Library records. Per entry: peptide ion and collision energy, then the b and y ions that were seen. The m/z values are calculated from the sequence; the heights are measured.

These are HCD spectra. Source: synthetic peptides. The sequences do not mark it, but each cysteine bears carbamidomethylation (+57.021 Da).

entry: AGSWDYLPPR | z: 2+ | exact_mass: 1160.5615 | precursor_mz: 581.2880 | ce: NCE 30
#,m/z (Th),Abund [%],ion
1,129.066,4,b2
2,175.119,11,y1
3,216.098,6,b3
4,272.172,6,y2
5,369.224,100,y3
6,473.743,2,y7^2
7,482.309,30,y4
8,517.204,5,b5
9,645.372,41,y5
10,680.267,3,b6
11,760.399,62,y6
12,793.352,3,b7
13,946.478,14,y7
14,1033.510,4,y8
15,1090.532,3,y9

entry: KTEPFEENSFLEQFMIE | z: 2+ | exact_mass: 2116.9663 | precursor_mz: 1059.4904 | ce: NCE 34
#,m/z (Th),Abund [%],ion
1,148.060,20,y1
2,230.150,6,b2
3,261.145,100,y2
4,359.193,50,b3
5,392.185,21,y3
6,456.245,3,b4
7,531.741,7,b9^2
8,539.253,8,y4
9,603.314,12,b5
10,605.275,19,b10^2
11,661.817,37,b11^2
12,667.312,5,y5
13,726.338,40,b12^2
14,732.356,27,b6
15,790.367,36,b13^2
16,796.355,2,y6
17,861.399,17,b7
18,863.902,43,b14^2
19,929.422,4,b15^2
20,975.442,13,b8
21,1062.474,22,b9
22,1209.542,44,b10
23,1322.626,27,b11
24,1451.669,13,b12
25,1579.728,4,b13

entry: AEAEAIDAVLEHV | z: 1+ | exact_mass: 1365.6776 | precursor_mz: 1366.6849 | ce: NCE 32
#,m/z (Th),Abund [%],ion
1,201.087,22,b2
2,255.145,100,y2
3,272.124,44,b3
4,384.188,23,y3
5,401.167,26,b4
6,472.204,48,b5
7,497.272,40,y4
8,585.288,18,b6
9,596.340,19,y5
10,667.377,24,y6
11,700.315,22,b7
12,771.352,45,b8
13,782.404,16,y7
14,870.420,29,b9
15,983.504,9,b10
16,1249.606,12,b12

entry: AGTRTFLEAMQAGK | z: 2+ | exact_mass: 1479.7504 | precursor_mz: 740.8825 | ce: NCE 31
#,m/z (Th),Abund [%],ion
1,129.066,5,b2
2,147.113,42,y1
3,204.134,100,y2
4,275.171,82,y3
5,403.230,24,y4
6,438.732,22,b8^2
7,474.251,42,b9^2
8,487.262,4,b5
9,534.270,18,y5
10,539.771,12,b10^2
11,548.279,5,y10^2
12,603.800,10,b11^2
13,605.308,25,y6
14,634.331,10,b6
15,639.319,8,b12^2
16,676.853,3,y12^2
17,705.364,4,y13^2
18,734.350,13,y7
19,747.415,23,b7
20,847.434,9,y8
21,876.457,60,b8
22,947.495,81,b9
23,1078.535,86,b10
24,1095.550,17,y10
25,1206.594,62,b11
26,1277.631,49,b12
27,1334.652,26,b13

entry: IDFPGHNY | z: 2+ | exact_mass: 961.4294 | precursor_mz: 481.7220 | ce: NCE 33
#,m/z (Th),Abund [%],ion
1,182.081,26,y1
2,229.118,58,b2
3,294.132,13,y5^2
4,296.124,6,y2
5,367.666,6,y6^2
6,376.187,1,b3
7,433.183,35,y3
8,490.204,17,y4
9,587.257,100,y5
10,734.326,34,y6
11,849.353,14,y7

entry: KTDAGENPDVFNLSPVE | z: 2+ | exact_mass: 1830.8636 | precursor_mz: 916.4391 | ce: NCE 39
#,m/z (Th),Abund [%],ion
1,148.060,16,y1
2,230.150,2,b2
3,247.129,48,y2
4,344.182,100,y3
5,345.177,12,b3
6,416.214,5,b4
7,431.214,24,y4
8,464.704,6,b9^2
9,473.235,4,b5
10,514.238,2,b10^2
11,602.278,19,b6
12,701.336,2,b13^2
13,716.321,30,b7
14,813.374,3,b8
15,928.401,29,b9
16,1027.469,18,b10
17,1174.537,6,b11
18,1288.580,3,b12

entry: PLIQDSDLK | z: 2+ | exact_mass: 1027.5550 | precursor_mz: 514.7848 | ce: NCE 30
#,m/z (Th),Abund [%],ion
1,147.113,21,y1
2,211.144,77,b2
3,260.197,54,y2
4,324.228,12,b3
5,375.224,3,y3
6,409.716,2,y7^2
7,452.287,6,b4
8,462.256,15,y4
9,567.314,8,b5
10,577.283,19,y5
11,705.341,36,y6
12,769.373,28,b7
13,818.425,100,y7
14,931.509,43,y8

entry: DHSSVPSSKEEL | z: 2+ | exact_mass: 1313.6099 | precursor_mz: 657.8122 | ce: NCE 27
#,m/z (Th),Abund [%],ion
1,132.102,3,y1
2,253.093,64,b2
3,261.145,3,y2
4,340.125,19,b3
5,390.187,3,y3
6,427.157,12,b4
7,518.282,5,y4
8,526.226,46,b5
9,527.744,16,b10^2
10,592.265,43,b11^2
11,600.299,12,y11^2
12,605.314,5,y5
13,623.278,3,b6
14,692.346,3,y6
15,710.310,3,b7
16,789.399,100,y7
17,797.342,3,b8
18,888.467,9,y8
19,925.437,5,b9
20,975.499,12,y9
21,1054.480,3,b10
22,1062.531,30,y10

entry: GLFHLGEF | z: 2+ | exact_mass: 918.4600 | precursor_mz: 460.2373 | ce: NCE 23
#,m/z (Th),Abund [%],ion
1,166.086,87,y1
2,171.113,21,b2
3,295.129,2,y2
4,352.150,2,y3
5,377.698,5,b7^2
6,431.727,5,y7^2
7,455.240,8,b4
8,465.234,4,y4
9,568.324,13,b5
10,602.293,6,y5
11,625.346,14,b6
12,749.362,68,y6
13,754.388,100,b7

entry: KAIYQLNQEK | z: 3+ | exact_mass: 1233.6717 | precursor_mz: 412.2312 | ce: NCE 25
#,m/z (Th),Abund [%],ion
1,147.113,8,y1
2,200.139,5,b2
3,259.632,2,y4^2
4,276.155,11,y2
5,302.676,10,b5^2
6,313.223,45,b3
7,316.174,5,y5^2
8,404.214,13,y3
9,476.287,62,b4
10,518.257,100,y4
11,604.345,38,b5
12,631.341,64,y5
13,717.429,4,b6
14,759.400,4,y6

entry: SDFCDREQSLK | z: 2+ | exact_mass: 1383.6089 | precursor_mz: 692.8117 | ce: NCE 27
#,m/z (Th),Abund [%],ion
1,147.113,20,y1
2,260.197,7,y2
3,347.229,13,y3
4,563.217,7,b9^2
5,591.782,100,y9^2
6,760.431,13,y6
7,1038.395,7,b8
8,1125.427,13,b9
9,1238.511,20,b10